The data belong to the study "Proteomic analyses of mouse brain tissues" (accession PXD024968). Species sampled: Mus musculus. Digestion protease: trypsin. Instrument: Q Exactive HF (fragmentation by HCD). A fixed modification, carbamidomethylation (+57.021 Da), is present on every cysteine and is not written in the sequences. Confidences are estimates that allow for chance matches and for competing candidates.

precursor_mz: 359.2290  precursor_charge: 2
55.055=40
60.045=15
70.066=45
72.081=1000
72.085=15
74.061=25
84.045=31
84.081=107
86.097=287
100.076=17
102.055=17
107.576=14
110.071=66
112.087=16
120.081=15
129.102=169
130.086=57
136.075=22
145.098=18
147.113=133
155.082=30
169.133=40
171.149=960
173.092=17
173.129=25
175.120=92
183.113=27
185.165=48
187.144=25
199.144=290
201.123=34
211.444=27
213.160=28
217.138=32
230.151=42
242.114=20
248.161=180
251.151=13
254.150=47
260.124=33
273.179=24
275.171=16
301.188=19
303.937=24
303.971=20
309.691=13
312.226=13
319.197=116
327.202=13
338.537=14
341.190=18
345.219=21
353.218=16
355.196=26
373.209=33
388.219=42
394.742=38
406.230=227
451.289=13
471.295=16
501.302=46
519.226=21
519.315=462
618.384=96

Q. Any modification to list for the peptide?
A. No, none to report.

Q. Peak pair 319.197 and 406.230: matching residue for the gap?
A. The spacing comes out at 87.033. That corresponds to serine (S), residue mass 87.032.

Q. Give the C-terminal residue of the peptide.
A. Lysine, K.

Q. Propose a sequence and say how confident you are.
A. VVISATK
How sure: very high, 99%
Also possible: none

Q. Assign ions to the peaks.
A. 60.045 -> Imm-S, 72.081 -> Imm-V, 74.061 -> Imm-T, 84.081 -> Imm-K-NH3, 86.097 -> Imm-L/I, 129.102 -> y1-H2O, 130.086 -> y1-NH3, 145.098 -> int(AT-CO), 147.113 -> y1, 155.082 -> int(AT-H2O), 171.149 -> a2, 173.092 -> int(AT), 173.129 -> int(IS-CO), 183.113 -> int(IS-H2O), 185.165 -> int(VI-CO), 199.144 -> b2, 201.123 -> int(IS), 213.160 -> int(VI), 230.151 -> y2-H2O, 242.114 -> int(SAT-H2O), 248.161 -> y2, 260.124 -> int(SAT), 301.188 -> y3-H2O, 309.691 -> y6^2+, 312.226 -> b3, 319.197 -> y3, 373.209 -> int(ISAT), 388.219 -> y4-H2O, 406.230 -> y4, 501.302 -> y5-H2O, 519.315 -> y5, 618.384 -> y6

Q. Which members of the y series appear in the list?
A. y1, y2, y3, y4, y5 and y6.

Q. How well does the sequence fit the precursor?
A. Error in ppm: +0.3 (calculated m/z 359.2289).